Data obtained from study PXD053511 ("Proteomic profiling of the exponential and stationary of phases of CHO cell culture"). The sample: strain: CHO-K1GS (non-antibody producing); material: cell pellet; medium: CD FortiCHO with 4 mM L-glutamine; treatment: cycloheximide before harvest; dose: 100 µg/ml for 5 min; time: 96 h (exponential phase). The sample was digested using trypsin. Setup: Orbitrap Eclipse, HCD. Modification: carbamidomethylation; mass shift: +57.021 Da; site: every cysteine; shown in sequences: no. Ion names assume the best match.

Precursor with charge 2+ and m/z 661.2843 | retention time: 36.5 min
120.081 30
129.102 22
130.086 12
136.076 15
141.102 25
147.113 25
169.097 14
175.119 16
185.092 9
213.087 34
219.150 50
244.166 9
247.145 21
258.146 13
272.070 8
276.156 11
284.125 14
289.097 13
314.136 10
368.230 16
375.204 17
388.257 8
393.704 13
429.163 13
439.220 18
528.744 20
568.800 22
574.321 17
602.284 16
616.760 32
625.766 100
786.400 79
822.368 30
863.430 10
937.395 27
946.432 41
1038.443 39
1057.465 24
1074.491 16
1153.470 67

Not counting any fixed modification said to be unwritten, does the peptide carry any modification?
None to report.

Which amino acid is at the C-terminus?
The residue is lysine (K).

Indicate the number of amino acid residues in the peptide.
11 residues.

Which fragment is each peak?
147.113 y1, 276.156 y2, 439.220 y3, 602.284 y4, 822.368 y6, 937.395 y7, 1038.443 y8, 1153.470 y9, 625.766 y10 2+, 169.097 b2, 284.125 b3, 129.102 y1-H2O, 130.086 y1-NH3, 258.146 y2-H2O, 616.760 y10-H2O 2+, 141.102 a2, 185.092 internal-PD-CO, 213.087 internal-PD, 314.136 internal-PDT, 429.163 internal-PDTD, 136.076 immonium Y

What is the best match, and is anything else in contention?
1. APDTDGYYYEK, 99%
Another precursor seems to contribute: FVQCPDGELQK, charge 2, m/z 660.82; its peaks: 247.145 b2, 375.204 b3, 388.257 y3, 574.321 y5, 786.400 y7, 946.432 y8, 1074.491 y9